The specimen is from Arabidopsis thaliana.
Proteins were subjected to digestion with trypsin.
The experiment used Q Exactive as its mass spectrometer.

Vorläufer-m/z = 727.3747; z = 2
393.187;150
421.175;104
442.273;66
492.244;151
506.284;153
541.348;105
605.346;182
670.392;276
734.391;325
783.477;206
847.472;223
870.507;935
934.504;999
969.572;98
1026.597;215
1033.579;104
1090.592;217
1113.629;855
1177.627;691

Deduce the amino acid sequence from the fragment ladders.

Taking the precursor at m/z 727.3747 with its charge of 2+, we get a neutral mass of 1452.735 Da.

The y series is read from the C-terminus and starts from water plus a proton (19.018):
y? 393.187: +374.169 = an open gap
y? 506.284: +113.097 = L/I
y? 605.346: +99.062 = V
y? 734.391: +129.045 = E
y? 847.472: +113.081 = L/I
y? 934.504: +87.032 = S
y? 1033.579: +99.075 = V
y? 1090.592: +57.013 = G
y? 1177.627: +87.035 = S
MH+ - last y ion: 276.12 = a gap, perhaps E + F

The steps fix [276.12 Da]SGVSLEVL[374.169 Da], where a mass stands for residues that they leave open. Each L may be isoleucine.

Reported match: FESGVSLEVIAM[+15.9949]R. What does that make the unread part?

- FE: calculated 276.111, observed 276.12
- AM[+15.9949]R: calculated 374.174, observed 374.169
Total: 1452.728 Da calculated, 1452.735 Da from the precursor.

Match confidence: very high
Fragment ions: y3 +AM[+15.9949]R (393.187); y4 +I (506.284); y5 +V (605.346); y6 +E (734.391); y7 +L (847.472); y8 +S (934.504); y9 +V (1033.579); y10 +G (1090.592); y11 +S (1177.627); b4 (421.175); y5-CH4SO (541.348); y6-CH4SO (670.392); y7-CH4SO (783.477); y8-CH4SO (870.507); y9-CH4SO (969.572); y10-CH4SO (1026.597); y11-CH4SO (1113.629)